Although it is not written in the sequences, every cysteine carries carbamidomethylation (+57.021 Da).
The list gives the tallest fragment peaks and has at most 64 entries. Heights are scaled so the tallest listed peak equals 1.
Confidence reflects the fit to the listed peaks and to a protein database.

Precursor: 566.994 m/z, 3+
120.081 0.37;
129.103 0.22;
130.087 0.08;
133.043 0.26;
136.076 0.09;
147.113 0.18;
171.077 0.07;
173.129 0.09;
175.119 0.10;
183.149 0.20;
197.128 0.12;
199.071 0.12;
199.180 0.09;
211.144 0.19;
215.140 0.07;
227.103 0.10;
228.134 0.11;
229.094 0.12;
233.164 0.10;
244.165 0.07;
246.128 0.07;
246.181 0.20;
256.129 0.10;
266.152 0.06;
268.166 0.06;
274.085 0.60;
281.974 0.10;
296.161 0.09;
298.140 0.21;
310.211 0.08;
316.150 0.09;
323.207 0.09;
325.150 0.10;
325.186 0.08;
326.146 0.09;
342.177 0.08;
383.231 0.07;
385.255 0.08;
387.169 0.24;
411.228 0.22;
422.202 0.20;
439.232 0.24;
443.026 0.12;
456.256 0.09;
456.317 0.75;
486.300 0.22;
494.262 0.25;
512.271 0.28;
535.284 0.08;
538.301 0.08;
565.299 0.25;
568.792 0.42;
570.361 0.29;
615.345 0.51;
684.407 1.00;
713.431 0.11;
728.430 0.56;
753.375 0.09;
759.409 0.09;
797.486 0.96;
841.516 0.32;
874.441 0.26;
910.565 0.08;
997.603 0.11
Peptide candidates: {"ESVLTATSILNNPIVK": "high"}
Theoretical neutral mass: 1697.9564 Da
Protein match: DBIRD complex subunit ZNF326 (ZNF326, Q5BKZ1)
Organism: Homo sapiens
Neutral mass: 1697.960 Da
Ion assignments: 147.11 [y1], 246.18 [y2], 456.32 [y4], 570.36 [y5], 684.41 [y6], 797.49 [y7], 910.57 [y8], 997.60 [y9], 316.15 [b3], 129.10 [y1-H2O], 130.09 [y1-NH3], 199.07 [b2-H2O], 298.14 [b3-H2O], 411.23 [b4-H2O], 512.27 [b5-H2O], 310.21 [internal PIV], 325.19 [internal NPI], 326.15 [internal NNP], 342.18 [internal LNN], 439.23 [internal LNNP]

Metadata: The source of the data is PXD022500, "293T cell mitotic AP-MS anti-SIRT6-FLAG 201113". The sample material stems from Homo sapiens. Conditions of this sample: strain: HEK293T; material: cells; treatment: paclitaxel (mitotic arrest); time: mitosis; medium: DMEM with 10% fetal bovine serum; extract: anti-FLAG immunoprecipitation, in-gel digest. Digest: trypsin. Note that the data were acquired on Q Exactive HF with HCD fragmentation.